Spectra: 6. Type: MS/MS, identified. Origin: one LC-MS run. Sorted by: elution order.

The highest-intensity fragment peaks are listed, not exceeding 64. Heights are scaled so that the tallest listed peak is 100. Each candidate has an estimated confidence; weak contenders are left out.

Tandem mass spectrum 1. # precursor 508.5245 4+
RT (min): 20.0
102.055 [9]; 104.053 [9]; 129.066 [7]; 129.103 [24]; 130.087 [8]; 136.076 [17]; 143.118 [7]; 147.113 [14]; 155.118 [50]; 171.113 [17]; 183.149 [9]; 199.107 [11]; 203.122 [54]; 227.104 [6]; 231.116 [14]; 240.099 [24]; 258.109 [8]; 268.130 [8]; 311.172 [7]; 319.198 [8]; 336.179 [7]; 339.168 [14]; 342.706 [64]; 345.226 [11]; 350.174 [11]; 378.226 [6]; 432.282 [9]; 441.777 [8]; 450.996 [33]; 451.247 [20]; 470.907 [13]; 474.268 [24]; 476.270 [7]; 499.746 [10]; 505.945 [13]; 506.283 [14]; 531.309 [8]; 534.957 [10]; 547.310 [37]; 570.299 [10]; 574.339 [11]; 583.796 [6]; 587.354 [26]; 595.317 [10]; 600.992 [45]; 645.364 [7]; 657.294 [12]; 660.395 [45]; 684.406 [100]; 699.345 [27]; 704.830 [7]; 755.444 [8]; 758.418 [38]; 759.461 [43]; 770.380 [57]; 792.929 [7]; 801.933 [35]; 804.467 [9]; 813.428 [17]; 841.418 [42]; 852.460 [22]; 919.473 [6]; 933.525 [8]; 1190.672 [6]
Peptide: VMPTSPEVEKESLKESLK (prob. 99%)
Precursor error: +4.1 ppm; Share of listed intensity explained: 37%; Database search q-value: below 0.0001
Interpreted peaks: 102.06 -> E immonium, 104.05 -> M immonium, 129.10 -> y1-H2O, 130.09 -> y1-NH3, 147.11 -> y1, 203.12 -> a2, 231.12 -> b2, 451.00 -> y16^4+, 451.25 -> y16^4+ isotope, 476.27 -> y4, 505.95 -> y13^3+, 506.28 -> y13^3+ isotope, 531.31 -> y9^2+, 534.96 -> y14^3+, 600.99 -> y16^3+, 645.36 -> y11^2+, 758.42 -> y13^2+, 792.93 -> y14-H2O^2+, 801.93 -> y14^2+, 804.47 -> y7, 841.42 -> b8, 852.46 -> y15^2+, 933.53 -> y8, 1190.67 -> y10

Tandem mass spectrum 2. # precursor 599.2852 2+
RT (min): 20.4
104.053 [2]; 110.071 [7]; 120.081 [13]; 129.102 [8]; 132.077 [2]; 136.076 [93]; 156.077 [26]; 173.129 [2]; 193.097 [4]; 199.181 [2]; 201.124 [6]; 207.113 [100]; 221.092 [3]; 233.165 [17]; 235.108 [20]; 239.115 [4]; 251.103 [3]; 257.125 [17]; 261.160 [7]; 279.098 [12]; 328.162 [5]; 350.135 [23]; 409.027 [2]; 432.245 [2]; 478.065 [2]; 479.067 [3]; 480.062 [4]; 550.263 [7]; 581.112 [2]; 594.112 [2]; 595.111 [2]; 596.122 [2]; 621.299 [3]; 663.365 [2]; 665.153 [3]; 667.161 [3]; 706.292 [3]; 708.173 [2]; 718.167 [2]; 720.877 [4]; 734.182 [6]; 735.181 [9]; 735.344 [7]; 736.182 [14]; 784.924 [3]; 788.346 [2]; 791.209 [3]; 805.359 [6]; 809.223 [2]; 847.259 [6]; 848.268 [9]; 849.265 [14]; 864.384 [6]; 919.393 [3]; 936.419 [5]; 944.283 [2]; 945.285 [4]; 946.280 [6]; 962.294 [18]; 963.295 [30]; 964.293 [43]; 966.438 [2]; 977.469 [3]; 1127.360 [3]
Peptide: GYLENAPYDR (prob. 98%)
Precursor error: +8.0 ppm; Share of listed intensity explained: 20%; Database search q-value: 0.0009
Interpreted peaks: 136.08 -> Y immonium, 193.10 -> a2, 221.09 -> b2, 550.26 -> y4, 621.30 -> y5, 735.34 -> y6, 864.38 -> y7, 977.47 -> y8

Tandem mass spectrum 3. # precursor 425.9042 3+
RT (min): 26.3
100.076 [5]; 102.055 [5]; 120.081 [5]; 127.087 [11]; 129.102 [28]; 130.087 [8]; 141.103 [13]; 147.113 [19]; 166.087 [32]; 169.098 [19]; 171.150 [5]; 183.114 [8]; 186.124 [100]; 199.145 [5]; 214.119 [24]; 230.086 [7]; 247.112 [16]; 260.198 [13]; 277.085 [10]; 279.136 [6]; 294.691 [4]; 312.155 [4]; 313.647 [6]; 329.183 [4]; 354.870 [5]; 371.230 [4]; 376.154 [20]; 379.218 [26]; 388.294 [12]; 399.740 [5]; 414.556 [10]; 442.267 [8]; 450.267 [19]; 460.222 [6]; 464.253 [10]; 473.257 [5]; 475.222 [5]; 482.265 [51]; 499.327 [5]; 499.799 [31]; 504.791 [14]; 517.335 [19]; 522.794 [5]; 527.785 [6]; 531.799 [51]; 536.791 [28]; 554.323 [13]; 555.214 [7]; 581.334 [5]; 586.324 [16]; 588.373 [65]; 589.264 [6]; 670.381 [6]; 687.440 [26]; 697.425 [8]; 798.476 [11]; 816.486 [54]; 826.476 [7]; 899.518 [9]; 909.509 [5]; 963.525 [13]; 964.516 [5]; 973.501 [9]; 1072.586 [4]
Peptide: NVVM[Oxidation]EVAEKIK (prob. 99%)
Precursor error: +0.3 ppm; Share of listed intensity explained: 70%; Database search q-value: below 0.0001
Interpreted peaks: 102.06 -> E immonium, 129.10 -> y1-H2O, 130.09 -> y1-NH3, 147.11 -> y1, 171.15 -> VV-CO internal, 186.12 -> a2, 199.15 -> VV internal, 214.12 -> b2, 247.11 -> VM[Oxidation] internal, 260.20 -> y2, 277.09 -> M[Oxidation]E internal, 294.69 -> y5^2+, 329.18 -> AEK internal, 354.87 -> y9^3+, 371.23 -> EKI internal, 376.15 -> VM[Oxidation]E internal, 388.29 -> y3, 399.74 -> y7-H2O^2+, 442.27 -> AEKI internal, 450.27 -> y8-CH4SO^2+, 460.22 -> b4, 473.26 -> y8-H2O^2+, 475.22 -> VVM[Oxidation]E internal, 482.27 -> y8^2+, 499.33 -> y4-H2O, 499.80 -> y9-CH4SO^2+, 517.34 -> y4, 522.79 -> y9-H2O^2+, 531.80 -> y9^2+, 581.33 -> y10^2+, 588.37 -> y5, 589.26 -> b5, 687.44 -> y6, 798.48 -> y7-H2O, 816.49 -> y7, 899.52 -> y8-CH4SO, 963.53 -> y8

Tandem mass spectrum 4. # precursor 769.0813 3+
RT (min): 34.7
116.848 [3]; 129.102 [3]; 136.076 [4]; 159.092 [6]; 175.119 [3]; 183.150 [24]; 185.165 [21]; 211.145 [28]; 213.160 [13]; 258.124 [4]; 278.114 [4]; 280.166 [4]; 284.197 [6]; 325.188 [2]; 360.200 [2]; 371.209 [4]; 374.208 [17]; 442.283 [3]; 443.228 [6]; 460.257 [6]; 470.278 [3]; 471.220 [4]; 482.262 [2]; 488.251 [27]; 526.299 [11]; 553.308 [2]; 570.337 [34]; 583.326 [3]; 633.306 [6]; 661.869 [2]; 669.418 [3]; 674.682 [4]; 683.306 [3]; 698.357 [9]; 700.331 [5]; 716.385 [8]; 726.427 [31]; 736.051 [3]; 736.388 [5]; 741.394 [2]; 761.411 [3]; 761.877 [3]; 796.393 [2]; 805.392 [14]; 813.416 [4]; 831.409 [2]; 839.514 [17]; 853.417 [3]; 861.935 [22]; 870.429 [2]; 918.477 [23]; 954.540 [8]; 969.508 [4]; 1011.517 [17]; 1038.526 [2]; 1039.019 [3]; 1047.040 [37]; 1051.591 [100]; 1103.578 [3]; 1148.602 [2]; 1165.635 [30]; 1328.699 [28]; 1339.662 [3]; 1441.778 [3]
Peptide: VIAWLLSKEYRDDWIQNR (prob. 99%)
Precursor error: +8.9 ppm; Share of listed intensity explained: 34%; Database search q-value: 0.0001
Interpreted peaks: 136.08 -> Y immonium, 159.09 -> W immonium, 175.12 -> y1, 185.17 -> a2, 213.16 -> b2, 284.20 -> b3, 371.21 -> IAW internal, 442.28 -> a4, 470.28 -> b4, 633.31 -> y9^2+, 674.68 -> y15^3+, 698.36 -> y16^3+, 716.39 -> y5, 736.05 -> y17^3+, 736.39 -> y17^3+ isotope, 761.88 -> y11^2+, 796.39 -> y12-H2O^2+, 805.39 -> y12^2+, 831.41 -> y6, 853.42 -> y13-NH3^2+, 861.94 -> y13^2+, 918.48 -> y14^2+, 1011.52 -> y15^2+, 1038.53 -> y16-NH3^2+, 1039.02 -> y16-NH3^2+ isotope, 1047.04 -> y16^2+, 1103.58 -> y17^2+

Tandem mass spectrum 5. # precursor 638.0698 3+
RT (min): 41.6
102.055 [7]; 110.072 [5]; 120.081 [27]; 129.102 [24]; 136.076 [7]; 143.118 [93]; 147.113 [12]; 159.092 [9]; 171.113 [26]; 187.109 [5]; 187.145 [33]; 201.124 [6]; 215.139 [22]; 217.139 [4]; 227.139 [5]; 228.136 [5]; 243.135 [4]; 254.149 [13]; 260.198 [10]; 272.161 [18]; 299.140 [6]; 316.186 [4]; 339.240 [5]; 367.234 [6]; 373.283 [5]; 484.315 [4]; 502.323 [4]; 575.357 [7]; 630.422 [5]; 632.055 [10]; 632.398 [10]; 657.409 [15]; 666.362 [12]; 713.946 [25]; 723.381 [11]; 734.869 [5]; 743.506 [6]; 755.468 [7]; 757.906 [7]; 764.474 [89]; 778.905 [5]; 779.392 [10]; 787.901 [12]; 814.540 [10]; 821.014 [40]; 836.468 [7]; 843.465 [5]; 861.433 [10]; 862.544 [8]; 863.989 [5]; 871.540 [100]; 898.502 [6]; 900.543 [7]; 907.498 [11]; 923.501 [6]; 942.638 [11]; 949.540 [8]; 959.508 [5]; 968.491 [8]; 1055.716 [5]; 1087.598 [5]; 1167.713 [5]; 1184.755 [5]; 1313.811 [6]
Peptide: GITLTLEELKALKEILK (prob. 90%)
Precursor error: +11.5 ppm; Share of listed intensity explained: 72%; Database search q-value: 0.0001
Interpreted peaks: 102.06 -> E immonium, 129.10 -> y1-H2O, 143.12 -> a2, 147.11 -> y1, 171.11 -> b2, 187.15 -> y3^2+, 215.14 -> IT internal, 243.14 -> LE internal, 254.15 -> b3-H2O, 260.20 -> y2, 272.16 -> b3, 316.19 -> TLT internal, 367.23 -> b4-H2O, 373.28 -> y3, 484.32 -> y4-H2O, 502.32 -> y4, 630.42 -> y5, 632.06 -> prec-H2O^3+, 632.40 -> prec-NH3^3+, 657.41 -> y11^2+, 713.95 -> y12^2+, 743.51 -> y6, 755.47 -> y13-H2O^2+, 764.47 -> y13^2+, 814.54 -> y7, 821.01 -> y14^2+, 862.54 -> y15-H2O^2+, 871.54 -> y15^2+, 942.64 -> y8, 1055.72 -> y9, 1184.76 -> y10, 1313.81 -> y11

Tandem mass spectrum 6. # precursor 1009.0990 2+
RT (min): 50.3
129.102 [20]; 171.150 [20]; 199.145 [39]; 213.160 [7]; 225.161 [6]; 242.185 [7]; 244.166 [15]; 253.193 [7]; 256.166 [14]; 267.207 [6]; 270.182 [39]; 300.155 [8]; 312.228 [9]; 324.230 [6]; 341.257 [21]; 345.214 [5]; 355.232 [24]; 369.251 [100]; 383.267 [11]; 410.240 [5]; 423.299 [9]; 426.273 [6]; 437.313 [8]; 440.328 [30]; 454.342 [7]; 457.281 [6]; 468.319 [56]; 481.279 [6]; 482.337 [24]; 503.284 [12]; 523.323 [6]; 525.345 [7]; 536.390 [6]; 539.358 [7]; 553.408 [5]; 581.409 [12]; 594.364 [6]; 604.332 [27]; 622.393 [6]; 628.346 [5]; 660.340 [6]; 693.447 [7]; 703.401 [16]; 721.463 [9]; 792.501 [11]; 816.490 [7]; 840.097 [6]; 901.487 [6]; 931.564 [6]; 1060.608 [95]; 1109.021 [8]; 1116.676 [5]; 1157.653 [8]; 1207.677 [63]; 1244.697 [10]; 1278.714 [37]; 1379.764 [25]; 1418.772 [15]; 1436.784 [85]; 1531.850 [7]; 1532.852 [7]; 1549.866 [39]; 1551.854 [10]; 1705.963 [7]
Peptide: VVIGVLGTAFPFIVTGTTPK (prob. 99%)
Precursor error: +8.7 ppm; Share of listed intensity explained: 78%; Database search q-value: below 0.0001
Interpreted peaks: 129.10 -> y1-H2O, 171.15 -> a2, 199.15 -> b2, 213.16 -> VI internal, 244.17 -> y2, 270.18 -> VIG internal, 300.16 -> TTP internal, 312.23 -> b3, 341.26 -> a4, 345.21 -> y3, 369.25 -> b4, 383.27 -> IGVL internal, 440.33 -> a5, 457.28 -> PFIV internal, 468.32 -> b5, 503.28 -> y5, 553.41 -> a6, 581.41 -> b6, 604.33 -> y6, 703.40 -> y7, 721.46 -> b8-H2O, 792.50 -> b9-H2O, 816.49 -> y8, 1060.61 -> y10, 1207.68 -> y11, 1278.71 -> y12, 1379.76 -> y13, 1418.77 -> y14-H2O, 1436.78 -> y14, 1531.85 -> y15-H2O, 1532.85 -> y15-NH3, 1549.87 -> y15, 1705.96 -> y17

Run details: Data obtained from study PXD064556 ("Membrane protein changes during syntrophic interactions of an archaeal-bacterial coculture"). The study covers Nitratidesulfovibrio vulgaris str. Hildenborough and Methanococcus maripaludis S2. Sample details: treatment: monoculture; material: whole cells; medium: CCMA medium, anaerobic, 37 °C; time: stationary phase. Enzyme: trypsin. Instrument and fragmentation method: Orbitrap Exploris 480, HCD.